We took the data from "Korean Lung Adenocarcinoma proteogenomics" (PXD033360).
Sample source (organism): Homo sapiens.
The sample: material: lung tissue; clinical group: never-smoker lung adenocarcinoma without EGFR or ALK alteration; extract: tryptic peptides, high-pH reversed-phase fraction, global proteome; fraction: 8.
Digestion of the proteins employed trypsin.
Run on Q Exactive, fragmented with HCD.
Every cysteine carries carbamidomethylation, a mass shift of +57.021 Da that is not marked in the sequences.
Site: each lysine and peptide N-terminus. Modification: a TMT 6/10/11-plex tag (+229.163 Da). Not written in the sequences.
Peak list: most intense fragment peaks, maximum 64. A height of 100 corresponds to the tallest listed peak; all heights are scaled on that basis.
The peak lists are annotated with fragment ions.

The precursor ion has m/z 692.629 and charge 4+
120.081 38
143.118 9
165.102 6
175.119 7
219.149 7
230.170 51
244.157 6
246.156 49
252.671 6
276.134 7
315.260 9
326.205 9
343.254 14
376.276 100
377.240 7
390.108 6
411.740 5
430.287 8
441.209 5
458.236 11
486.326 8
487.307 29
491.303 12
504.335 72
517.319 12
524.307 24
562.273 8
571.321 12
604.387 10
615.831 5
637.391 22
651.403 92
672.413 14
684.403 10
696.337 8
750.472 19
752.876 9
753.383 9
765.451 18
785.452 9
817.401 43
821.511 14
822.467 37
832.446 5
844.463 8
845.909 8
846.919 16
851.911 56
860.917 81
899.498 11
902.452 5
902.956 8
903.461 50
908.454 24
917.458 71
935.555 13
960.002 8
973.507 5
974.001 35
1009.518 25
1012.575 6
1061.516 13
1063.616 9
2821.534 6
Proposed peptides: none found